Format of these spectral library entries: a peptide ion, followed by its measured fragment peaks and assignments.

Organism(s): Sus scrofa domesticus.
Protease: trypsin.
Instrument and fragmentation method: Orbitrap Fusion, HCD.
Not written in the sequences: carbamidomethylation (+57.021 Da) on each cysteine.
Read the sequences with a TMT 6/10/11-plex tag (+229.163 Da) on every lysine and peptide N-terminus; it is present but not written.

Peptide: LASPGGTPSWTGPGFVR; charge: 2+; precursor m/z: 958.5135
106.555 (3) | 110.071 (3) | 120.081 (3) F immonium | 138.055 (4) | 155.081 (3) internal-PG | 159.092 (4) W immonium | 173.149 (5) | 173.489 (5) |
173.498 (5) | 175.119 (23) y1 | 175.156 (4) | 176.159 (5) | 186.153 (5) | 188.159 (6) | 212.102 (4) internal-PGG | 229.167 (4) |
230.170 (100) tag ion | 248.181 (14) | 273.212 (3) | 301.207 (5) | 313.150 (3) internal-ASPG | 315.259 (34) a1 | 329.238 (4) | 331.177 (3) |
343.254 (50) b1 | 376.276 (10) | 386.297 (10) a2 | 414.291 (57) b2 | 433.298 (5) | 471.312 (7) | 473.329 (17) a3 | 483.313 (6) b3-H2O |
501.324 (49) b3 | 558.304 (5) y5-NH3 | 573.320 (5) | 575.329 (6) y5 | 580.366 (5) b4-H2O | 615.326 (8) y6-NH3 | 632.351 (11) y6 | 655.397 (4) b5 |
686.420 (3) | 712.419 (10) b6 | 733.400 (9) y7 | 769.442 (3) | 785.472 (7) a7 | 813.466 (17) b7 | 919.477 (4) y8 | 927.013 (4) |
936.503 (9) | 944.011 (3) | 949.020 (4) | 949.511 (14) parent-H2O 2+ | 969.552 (3) a9 | 997.554 (5) b9 | 1061.533 (3) | 1062.533 (4) |
1103.562 (18) y10 | 1261.636 (4) y12 | 1285.685 (3) | 1318.653 (5) y13 | 1341.700 (3) b12 | 1415.706 (24) y14 | 1502.737 (7) y15 | 1573.776 (6) y16
How sure: almost certain

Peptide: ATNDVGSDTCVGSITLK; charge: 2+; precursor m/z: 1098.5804
122.062 (4) | 122.068 (2) | 122.118 (3) | 122.123 (3) | 138.055 (4) | 173.128 (2) | 173.149 (5) | 173.489 (21) |
173.499 (12) | 175.119 (2) | 175.156 (3) | 188.159 (5) | 216.098 (3) internal-TN | 230.170 (67) tag ion | 248.180 (3) | 273.212 (12) a1 |
301.207 (24) b1 | 301.242 (3) | 331.124 (3) internal-TND | 358.228 (3) | 374.260 (4) a2 | 375.270 (2) | 376.275 (61) y1 | 402.254 (12) b2 |
419.280 (4) | 488.303 (2) a3 | 489.359 (27) y2 | 516.297 (12) b3 | 533.322 (3) | 534.308 (3) | 545.767 (3) | 559.339 (6) |
590.406 (43) y3 | 629.809 (2) | 630.320 (4) | 631.324 (100) b4 | 702.398 (3) a5 | 703.490 (10) y4 | 730.392 (29) b5 | 746.892 (3) |
787.414 (13) b6 | 790.520 (10) y5 | 846.452 (4) a7 | 847.543 (30) y6 | 874.444 (8) b7 | 891.469 (2) | 946.610 (9) y7 | 959.981 (4) |
989.366 (2) | 989.471 (29) b8 | 1067.574 (4) | 1072.511 (3) b9-H2O | 1076.564 (5) | 1081.556 (2) | 1089.576 (16) parent-H2O 2+ | 1091.520 (3) |
1106.641 (5) y8 | 1159.528 (2) | 1207.688 (15) y9 | 1250.547 (8) b10 | 1321.637 (2) | 1349.612 (6) b11 | 1466.768 (5) y12 | 1566.837 (3)
How sure: almost certain

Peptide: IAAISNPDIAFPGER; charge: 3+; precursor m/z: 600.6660
102.055 (12) E immonium | 110.071 (15) | 120.081 (33) F immonium | 136.076 (12) | 173.496 (22) | 175.119 (29) y1 | 185.092 (12) internal-PD-CO | 201.123 (7) internal-IS |
202.071 (11) | 213.087 (48) internal-PD | 217.082 (9) | 230.066 (37) | 230.170 (74) tag ion | 248.181 (33) | 280.165 (8) | 284.124 (10) internal-PGE |
293.077 (10) | 315.259 (13) a1 | 326.171 (8) internal-PDI | 343.254 (23) b1 | 358.124 (37) | 359.212 (10) | 376.275 (87) | 414.291 (41) b2 |
441.209 (31) y4-NH3 | 447.313 (31) | 457.334 (9) a3 | 458.235 (44) y4 | 471.208 (13) | 472.296 (7) | 473.328 (27) | 485.328 (100) b3 |
487.307 (10) | 489.359 (14) | 504.334 (28) | 505.320 (11) | 522.276 (22) | 527.375 (8) | 558.308 (10) | 576.354 (15) |
588.279 (7) y5-NH3 | 598.412 (42) b4 | 605.303 (31) y5 | 617.417 (32) | 640.458 (14) | 667.432 (22) b5-H2O | 669.343 (29) | 676.340 (50) y6 |
685.444 (25) b5 | 689.347 (8) | 691.381 (26) | 693.366 (38) | 730.501 (26) | 781.473 (11) b6-H2O | 782.430 (16) | 789.424 (36) y7 |
799.485 (26) b6 | 851.449 (12) | 869.459 (11) | 904.450 (15) y8 | 998.500 (13) | 1001.502 (15) y9 | 1011.565 (11) b8 | 1032.484 (10)
How sure: almost certain